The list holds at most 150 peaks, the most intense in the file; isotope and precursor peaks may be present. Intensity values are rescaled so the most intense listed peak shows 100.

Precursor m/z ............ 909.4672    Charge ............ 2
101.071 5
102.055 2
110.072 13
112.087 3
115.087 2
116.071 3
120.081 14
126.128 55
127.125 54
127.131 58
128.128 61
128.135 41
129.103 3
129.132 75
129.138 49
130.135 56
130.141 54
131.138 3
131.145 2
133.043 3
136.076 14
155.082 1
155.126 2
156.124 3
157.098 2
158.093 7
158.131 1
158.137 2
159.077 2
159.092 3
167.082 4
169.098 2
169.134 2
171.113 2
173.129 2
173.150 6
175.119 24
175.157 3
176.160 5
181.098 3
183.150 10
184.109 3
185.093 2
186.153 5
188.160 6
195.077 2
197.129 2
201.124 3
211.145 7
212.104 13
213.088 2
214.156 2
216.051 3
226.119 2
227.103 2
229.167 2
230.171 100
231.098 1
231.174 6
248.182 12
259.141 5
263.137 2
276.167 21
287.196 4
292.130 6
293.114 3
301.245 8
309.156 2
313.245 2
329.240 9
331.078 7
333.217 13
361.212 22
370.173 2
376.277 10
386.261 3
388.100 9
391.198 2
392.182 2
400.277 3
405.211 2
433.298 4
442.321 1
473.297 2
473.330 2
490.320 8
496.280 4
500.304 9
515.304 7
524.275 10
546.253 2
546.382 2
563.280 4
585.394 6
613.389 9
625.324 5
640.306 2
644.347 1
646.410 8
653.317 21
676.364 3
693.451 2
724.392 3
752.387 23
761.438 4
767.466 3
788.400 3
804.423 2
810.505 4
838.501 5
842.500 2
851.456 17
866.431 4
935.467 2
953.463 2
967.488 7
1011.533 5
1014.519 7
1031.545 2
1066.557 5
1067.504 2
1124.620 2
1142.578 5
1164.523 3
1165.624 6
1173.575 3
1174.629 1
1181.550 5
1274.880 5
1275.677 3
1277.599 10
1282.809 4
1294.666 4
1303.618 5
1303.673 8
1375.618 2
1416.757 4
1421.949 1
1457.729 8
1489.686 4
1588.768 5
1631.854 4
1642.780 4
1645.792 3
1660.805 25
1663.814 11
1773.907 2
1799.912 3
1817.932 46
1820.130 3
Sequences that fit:
- (tmt)-MYEVVYQIGTETR | 0.99
Modified residues: a TMT 6/10/11-plex tag on the N-terminus
Elemental formula: C78[13C]4H129N18[15N]O25S
Mass error: -1.9 ppm
Matched intensity: 67%
Protein match: Prenylcysteine oxidase 1 (PCYOX1, Q9UHG3)
Location: 292-304
Observed mass: 1816.920 Da
Residues whose order the peaks leave open: G9-T10
Annotated peaks:
* 101.071 = imm(Q)
* 102.055 = imm(E)
* 112.087 = imm(R-NH3)
* 126.128 = reporter ion
* 127.125 = reporter ion
* 127.131 = reporter ion
* 128.128 = reporter ion
* 128.135 = reporter ion
* 129.132 = reporter ion
* 129.138 = reporter ion
* 130.135 = reporter ion
* 130.141 = reporter ion
* 131.138 = reporter ion
* 131.145 = reporter ion
* 136.076 = imm(Y)
* 158.093 = y1-NH3
* 175.119 = y1
* 230.171 = intact tag
* 231.174 = intact tag M+1
* 259.141 = y2-NH3
* 276.167 = y2
* 333.217 = a1
* 361.212 = b1
* 391.198 = int VYQ
* 392.182 = int YEV
* 405.211 = y3
* 496.280 = a2
* 524.275 = b2
* 546.253 = y5-NH3
* 563.280 = y5
* 625.324 = a3
* 653.317 = b3
* 676.364 = y6
* 724.392 = a4
* 752.387 = b4
* 804.423 = y7
* 851.456 = b5
* 967.488 = y8
* 1014.519 = b6
* 1066.557 = y9
* 1142.578 = b7
* 1165.624 = y10
* 1294.666 = y11
* 1457.729 = y12
* 1817.932 = precursor

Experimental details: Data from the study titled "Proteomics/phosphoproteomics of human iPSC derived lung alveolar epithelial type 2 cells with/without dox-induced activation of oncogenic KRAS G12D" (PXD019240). Species sampled: Homo sapiens. Experimental condition: strain: iPSC line with NKX2-1 GFP and SFTPC tdTomato reporters; material: iPSC-derived alveolar epithelial type 2 cells; genotype: doxycycline-inducible KRAS G12D in AAVS1; extract: whole proteome; tmt mix: doxycycline vs vehicle. Peptides were produced with trypsin as the protease. The instrument used was Q Exactive HF-X. Fragment peaks have been charge-reduced to 1+ wherever their charge could be determined.